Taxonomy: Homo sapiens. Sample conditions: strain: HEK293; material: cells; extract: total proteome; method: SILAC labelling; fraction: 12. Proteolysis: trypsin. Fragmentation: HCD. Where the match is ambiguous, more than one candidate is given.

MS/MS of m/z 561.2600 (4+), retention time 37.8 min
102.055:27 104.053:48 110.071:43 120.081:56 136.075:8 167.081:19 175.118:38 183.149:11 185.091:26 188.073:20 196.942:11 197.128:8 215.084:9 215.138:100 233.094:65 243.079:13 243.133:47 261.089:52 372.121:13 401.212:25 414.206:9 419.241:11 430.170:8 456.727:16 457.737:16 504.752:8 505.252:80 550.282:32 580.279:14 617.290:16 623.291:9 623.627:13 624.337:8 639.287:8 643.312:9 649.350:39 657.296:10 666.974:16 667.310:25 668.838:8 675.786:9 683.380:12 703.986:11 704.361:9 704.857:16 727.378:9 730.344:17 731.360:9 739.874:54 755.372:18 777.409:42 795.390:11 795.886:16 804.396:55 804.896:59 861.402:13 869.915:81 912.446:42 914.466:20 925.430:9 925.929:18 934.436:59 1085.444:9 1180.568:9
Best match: LEMEMEAARHEHQVMLMR picked at isotope +1
Est. probability: 0.90
Mods: none; Theoretical neutral mass: 2240.0323 Da; Source protein: Non-POU domain-containing octamer-binding protein (NONO, Q15233); Location: 296-313; Organism: Homo sapiens; Order not shown by the fragments: L1-E2, H10-E11, L16-M17
Ion assignments: 215.138 -> a2, 869.915 -> y14++, 233.094 -> internal EM-CO, 804.896 -> y13++ isotope, 934.436 -> y15++, 804.396 -> y13++, 739.874 -> y12++, 261.089 -> internal EM, 104.053 -> immonium M, 243.133 -> b2, 110.071 -> immonium H, 777.409 -> y6, 649.350 -> y5, 175.118 -> y1, 550.282 -> y4, 102.055 -> immonium E, 667.310 -> y16+++ isotope, 914.466 -> y7, 925.929 -> y15-NH3++, 666.974 -> y16+++, 704.857 -> y11++ isotope, 457.737 -> y7++, 795.886 -> y13-NH3++, 580.279 -> y14+++, 243.079 -> internal EM-H2O, 861.402 -> y14-NH3++, 623.627 -> y15+++ isotope, 795.390 -> y13-H2O++, 419.241 -> y3, 1180.568 -> y9, 925.430 -> y15-H2O++, 731.360 -> y12-NH3++, 623.291 -> y15+++, 704.361 -> y11++, 668.838 -> y10++